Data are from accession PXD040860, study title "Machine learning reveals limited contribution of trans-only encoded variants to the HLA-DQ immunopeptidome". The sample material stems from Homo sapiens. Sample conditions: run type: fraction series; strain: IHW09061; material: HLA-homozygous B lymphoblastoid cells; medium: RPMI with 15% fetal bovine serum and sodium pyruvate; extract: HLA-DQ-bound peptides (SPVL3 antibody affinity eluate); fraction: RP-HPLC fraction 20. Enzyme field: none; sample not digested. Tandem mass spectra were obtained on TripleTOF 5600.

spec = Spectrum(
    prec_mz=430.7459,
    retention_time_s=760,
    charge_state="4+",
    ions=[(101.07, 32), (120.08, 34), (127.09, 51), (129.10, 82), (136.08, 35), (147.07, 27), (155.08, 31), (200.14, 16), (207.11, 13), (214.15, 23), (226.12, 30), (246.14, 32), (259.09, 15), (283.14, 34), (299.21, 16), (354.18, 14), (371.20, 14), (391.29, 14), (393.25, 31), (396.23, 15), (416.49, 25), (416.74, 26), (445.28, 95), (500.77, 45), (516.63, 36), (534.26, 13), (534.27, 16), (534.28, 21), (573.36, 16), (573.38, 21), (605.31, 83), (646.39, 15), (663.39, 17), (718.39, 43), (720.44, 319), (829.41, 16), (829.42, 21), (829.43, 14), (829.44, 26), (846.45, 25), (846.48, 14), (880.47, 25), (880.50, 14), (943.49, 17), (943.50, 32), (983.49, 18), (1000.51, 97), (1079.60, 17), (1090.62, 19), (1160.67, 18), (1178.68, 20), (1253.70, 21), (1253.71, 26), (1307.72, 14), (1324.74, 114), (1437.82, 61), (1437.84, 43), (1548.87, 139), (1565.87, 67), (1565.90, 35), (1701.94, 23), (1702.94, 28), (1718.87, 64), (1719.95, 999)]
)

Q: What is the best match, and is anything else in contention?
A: GPQIAYVRDFKAKVQ
Assignment confidence: very high
Next best: none in contention

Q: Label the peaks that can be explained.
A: immonium Q at 101.07 | immonium F at 120.08 | a2+ at 127.09 | immonium Y at 136.08 | y1+ at 147.07 | b2+ at 155.08 | y2+ at 246.14 | b3+ at 283.14 | internal AKV at 299.21 | internal VRD at 371.20 | b4+ at 396.23 | y14++++ at 416.49 | y14++++ 13C at 416.74 | y4+ at 445.28 | b9++ at 500.77 | internal YVRD at 534.27 | y5+ at 573.36 | y6+ at 720.44 | b9-NH3+ at 983.49 | b9+ at 1000.51 | y9+ at 1090.62 | y10+ at 1253.70 | y11-NH3+ at 1307.72 | y11+ at 1324.74 | y12+ at 1437.82 | y13-NH3+ at 1548.87 | y13+ at 1565.87 | prec+ at 1719.95